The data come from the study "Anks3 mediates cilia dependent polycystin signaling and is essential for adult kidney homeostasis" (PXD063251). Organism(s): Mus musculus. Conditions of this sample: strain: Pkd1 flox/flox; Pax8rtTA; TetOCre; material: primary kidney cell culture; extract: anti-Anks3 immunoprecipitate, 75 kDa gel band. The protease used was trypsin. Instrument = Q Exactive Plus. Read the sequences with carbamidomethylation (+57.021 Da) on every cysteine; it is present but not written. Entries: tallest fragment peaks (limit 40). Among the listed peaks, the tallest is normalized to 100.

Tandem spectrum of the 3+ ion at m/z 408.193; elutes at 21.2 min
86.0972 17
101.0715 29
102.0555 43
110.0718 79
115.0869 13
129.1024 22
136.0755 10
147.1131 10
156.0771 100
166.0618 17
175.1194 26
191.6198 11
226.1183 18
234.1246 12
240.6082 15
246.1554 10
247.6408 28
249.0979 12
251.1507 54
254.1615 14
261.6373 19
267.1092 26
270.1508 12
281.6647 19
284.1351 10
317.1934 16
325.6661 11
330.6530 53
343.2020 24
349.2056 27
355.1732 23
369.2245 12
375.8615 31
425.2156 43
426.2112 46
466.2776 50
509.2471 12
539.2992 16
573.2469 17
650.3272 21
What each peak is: 156.0771 -> y1 | 284.1351 -> y2 | 355.1732 -> y3 | 426.2112 -> y4 | 573.2469 -> y5 | 251.1507 -> b2 | 425.2156 -> b4 | 261.6373 -> b5^2 | 650.3272 -> b6 | 325.6661 -> b6^2 | 267.1092 -> y2-NH3 | 509.2471 -> y5-CH4SO | 226.1183 -> PQ internal | 86.0972 -> immonium L/I | 101.0715 -> immonium Q | 110.0718 -> immonium H
Sequence: LHSSPQM[+15.9949]AAQH
Assignment confidence: secure
Molecular formula: C50H79N17O17S
Monoisotopic mass: 1221.5561 Da
Share of listed intensity explained: 51%
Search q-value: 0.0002
From protein: Scinderin (Scin, Q60604)
Organism: Mus musculus
Measured neutral mass: 1221.557 Da
Cleavage: one end was not made by the enzyme